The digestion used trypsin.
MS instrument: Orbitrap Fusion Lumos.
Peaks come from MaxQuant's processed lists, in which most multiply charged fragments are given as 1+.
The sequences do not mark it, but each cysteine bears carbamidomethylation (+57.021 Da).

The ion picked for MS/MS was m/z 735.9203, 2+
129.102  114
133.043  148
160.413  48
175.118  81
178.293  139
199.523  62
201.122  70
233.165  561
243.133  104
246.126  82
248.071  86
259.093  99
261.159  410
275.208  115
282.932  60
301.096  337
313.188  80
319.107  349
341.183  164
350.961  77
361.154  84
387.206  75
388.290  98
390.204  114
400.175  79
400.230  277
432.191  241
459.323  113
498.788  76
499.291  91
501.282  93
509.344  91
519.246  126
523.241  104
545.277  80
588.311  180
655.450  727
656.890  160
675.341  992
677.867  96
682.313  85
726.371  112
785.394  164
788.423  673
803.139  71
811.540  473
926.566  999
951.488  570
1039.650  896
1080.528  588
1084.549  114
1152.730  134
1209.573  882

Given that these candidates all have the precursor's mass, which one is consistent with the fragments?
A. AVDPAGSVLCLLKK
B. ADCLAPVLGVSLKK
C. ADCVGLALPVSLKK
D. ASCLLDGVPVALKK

Candidate D, ASCLLDGVPVALKK.

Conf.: 99%
Peak annotations: [(129.102, "y1-H2O"), (133.043, "imm. C(cam)"), (275.208, "y2"), (301.096, "b3-H2O"), (319.107, "b3"), (361.154, "int SCL"), (387.206, "int CLL"), (388.290, "y3"), (432.191, "b4"), (459.323, "y4"), (509.344, "int PVALK"), (545.277, "b5"), (655.450, "y6"), (656.890, "y12²⁺"), (811.540, "y8"), (926.566, "y9"), (1039.650, "y10"), (1152.730, "y11")]